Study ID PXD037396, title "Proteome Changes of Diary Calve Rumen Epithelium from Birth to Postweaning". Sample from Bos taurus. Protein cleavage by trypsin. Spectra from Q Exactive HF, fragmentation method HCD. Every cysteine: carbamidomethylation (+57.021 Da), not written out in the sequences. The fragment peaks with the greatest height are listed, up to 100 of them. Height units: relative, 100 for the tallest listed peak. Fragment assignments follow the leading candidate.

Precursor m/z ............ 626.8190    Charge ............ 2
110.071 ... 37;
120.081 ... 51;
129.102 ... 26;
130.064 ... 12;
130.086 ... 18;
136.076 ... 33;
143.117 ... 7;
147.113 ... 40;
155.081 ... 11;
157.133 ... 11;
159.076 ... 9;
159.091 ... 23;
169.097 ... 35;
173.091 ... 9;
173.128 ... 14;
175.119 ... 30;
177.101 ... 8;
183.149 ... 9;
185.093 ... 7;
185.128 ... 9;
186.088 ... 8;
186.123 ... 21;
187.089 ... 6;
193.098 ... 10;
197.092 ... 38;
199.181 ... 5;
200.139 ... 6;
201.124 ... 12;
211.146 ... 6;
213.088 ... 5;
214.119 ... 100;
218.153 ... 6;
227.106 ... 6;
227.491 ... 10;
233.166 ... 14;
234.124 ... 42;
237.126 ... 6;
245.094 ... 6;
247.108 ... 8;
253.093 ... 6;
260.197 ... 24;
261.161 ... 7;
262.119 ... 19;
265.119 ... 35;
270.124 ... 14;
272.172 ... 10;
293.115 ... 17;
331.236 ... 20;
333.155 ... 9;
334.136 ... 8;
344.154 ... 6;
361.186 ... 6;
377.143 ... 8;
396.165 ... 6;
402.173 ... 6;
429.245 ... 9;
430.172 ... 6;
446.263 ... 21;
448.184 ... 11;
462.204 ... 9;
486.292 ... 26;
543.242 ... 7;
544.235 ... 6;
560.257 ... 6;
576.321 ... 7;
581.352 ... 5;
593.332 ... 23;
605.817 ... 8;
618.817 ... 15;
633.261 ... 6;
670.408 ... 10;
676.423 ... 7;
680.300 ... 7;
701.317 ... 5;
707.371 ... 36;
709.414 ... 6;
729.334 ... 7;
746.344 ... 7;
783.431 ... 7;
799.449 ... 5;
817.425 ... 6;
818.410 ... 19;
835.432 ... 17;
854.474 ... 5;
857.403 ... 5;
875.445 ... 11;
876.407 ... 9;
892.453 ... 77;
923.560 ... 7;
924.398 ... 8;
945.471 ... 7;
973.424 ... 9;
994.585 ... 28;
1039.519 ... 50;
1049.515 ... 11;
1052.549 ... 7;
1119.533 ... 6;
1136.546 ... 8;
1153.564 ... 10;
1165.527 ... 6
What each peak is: y1 = 147.113, y2 = 260.197, y3 = 331.236, y4 = 446.263, y5 = 593.332, y6 = 707.371, y7 = 835.432, y8 = 892.453, y9 = 1039.519, y10 = 1153.564, b2 = 214.119, b3 = 361.186, y1-18 = 129.102, y1-17 = 130.086, y7-18 = 817.425, y7-17 = 818.410, y10-17 = 1136.546, b2-17 = 197.092, a2 = 186.123, internal-FGQ = 333.155, internal-NFD = 377.143, internal-NFDA = 448.184, imm(F) = 120.081
Likeliest peptide: VNFGQNFDALK
Confidence: confident
Next best: none close
Modified residues: none
Monoisotopic mass: 1251.6248 Da
Error: -1.1 ppm
Backbone bonds with an ion: 10 of 10
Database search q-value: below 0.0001
Organism: Bos taurus
Stretches of unproven order: none